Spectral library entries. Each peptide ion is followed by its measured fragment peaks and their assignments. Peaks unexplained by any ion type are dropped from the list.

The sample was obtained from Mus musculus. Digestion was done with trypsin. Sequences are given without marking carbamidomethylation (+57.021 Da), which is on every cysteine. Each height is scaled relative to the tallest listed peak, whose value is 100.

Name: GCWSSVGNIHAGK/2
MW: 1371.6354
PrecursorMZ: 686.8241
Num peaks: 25
110.071 17 Imm-H
129.102 37 y1-H2O
130.086 21 y1-NH3
147.113 36 y1
159.091 100 Imm-W
186.124 9 y2-H2O
190.064 15 a2
204.134 18 y2
218.059 60 b2
258.145 8 y3-NH3
275.171 21 y3
394.218 10 y4-H2O
404.140 10 b3
412.231 40 y4
422.213 8 GNIH internal
525.317 8 y5
569.787 9 y11-NH3^2
639.360 6 y6
679.354 8 y7-NH3
696.378 54 y7
795.448 25 y8
882.481 44 y9
952.484 8 y10-NH3
969.510 68 y10
1155.593 29 y11
Probability: 99%

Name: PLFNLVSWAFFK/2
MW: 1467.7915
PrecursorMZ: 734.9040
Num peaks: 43
120.081 52 Imm-F
129.102 36 y1-H2O
130.087 8 y1-NH3
147.113 16 y1
159.092 15 Imm-W
183.149 100 a2
200.140 3 NL-CO internal
211.144 68 b2
219.113 2 AF internal
228.134 4 NL internal
233.165 6 LF-CO internal
261.160 3 LF internal
262.118 13 FN internal
274.119 4 SW internal
276.171 3 y2-H2O
294.181 22 y2
327.204 3 NLV internal
345.156 7 SWA internal
358.213 13 b3
375.202 13 LFN internal
441.250 19 y3
455.229 6 b4-NH3
472.255 17 b4
488.285 2 LFNL internal
492.224 4 SWAF internal
512.287 18 y4
557.346 9 a5
568.314 5 b5-NH3
585.339 12 b5
667.380 2 b6-NH3
684.407 4 b6
698.365 14 y5
771.439 2 b7
785.398 36 y6
866.455 2 y7-H2O
884.466 30 y7
997.551 14 y8
1028.551 3 b9
1094.563 3 y9-NH3
1111.593 21 y9
1241.639 3 y10-NH3
1258.662 33 y10
1371.750 7 y11
Probability: 99%